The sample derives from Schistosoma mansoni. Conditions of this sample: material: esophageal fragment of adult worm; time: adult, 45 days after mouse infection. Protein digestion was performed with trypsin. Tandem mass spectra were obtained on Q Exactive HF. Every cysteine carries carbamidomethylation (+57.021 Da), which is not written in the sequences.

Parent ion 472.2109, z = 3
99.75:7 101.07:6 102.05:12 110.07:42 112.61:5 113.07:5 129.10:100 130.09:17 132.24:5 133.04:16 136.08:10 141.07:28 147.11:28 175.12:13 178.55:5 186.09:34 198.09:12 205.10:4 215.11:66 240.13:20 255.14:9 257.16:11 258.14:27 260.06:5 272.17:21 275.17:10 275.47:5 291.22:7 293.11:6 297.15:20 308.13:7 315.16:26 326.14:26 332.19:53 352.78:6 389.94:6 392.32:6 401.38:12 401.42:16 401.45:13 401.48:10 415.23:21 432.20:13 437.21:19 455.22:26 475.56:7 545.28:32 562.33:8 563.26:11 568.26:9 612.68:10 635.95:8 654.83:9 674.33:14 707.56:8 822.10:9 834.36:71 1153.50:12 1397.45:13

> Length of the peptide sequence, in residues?
The peptide has 11 residues.

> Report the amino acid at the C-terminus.
Arginine, written R.

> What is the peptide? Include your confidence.
EKADHCELCPR
Est. probability: 0.99

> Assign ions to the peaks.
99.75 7 ?
101.07 6 ?
102.05 12 a1
110.07 42 immonium H
112.61 5 ?
113.07 5 ?
129.10 100 ?
130.09 17 ?
132.24 5 ?
133.04 16 immonium C(cam)
136.08 10 ?
141.07 28 ?
147.11 28 ?
175.12 13 y1
178.55 5 ?
186.09 34 ?
198.09 12 ?
205.10 4 ?
215.11 66 ?
240.13 20 b2-H2O
255.14 9 y2-NH3
257.16 11 ?
258.14 27 b2
260.06 5 ?
272.17 21 y2
275.17 10 ?
275.47 5 ?
291.22 7 ?
293.11 6 ?
297.15 20 ?
308.13 7 ?
315.16 26 internal KAD
326.14 26 ?
332.19 53 ?
352.78 6 ?
389.94 6 ?
392.32 6 ?
401.38 12 ?
401.42 16 ?
401.45 13 ?
401.48 10 ?
415.23 21 ?
432.20 13 y3
437.21 19 ?
455.22 26 ?
475.56 7 ?
545.28 32 y4
562.33 8 ?
563.26 11 b5-H2O
568.26 9 ?
612.68 10 ?
635.95 8 ?
654.83 9 ?
674.33 14 y5
707.56 8 ?
822.10 9 ?
834.36 71 y6
1153.50 12 ?
1397.45 13 ?

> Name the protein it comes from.
MRH domain-containing protein (A0A3Q0KQP6), residues 261 to 271.

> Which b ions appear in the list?
b2.

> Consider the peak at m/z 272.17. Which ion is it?
The peak at m/z 272.17 comes from y2, that is, the last 2 residues (PR), charge 1+.

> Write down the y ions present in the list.
y1, y2, y3, y4, y5 and y6.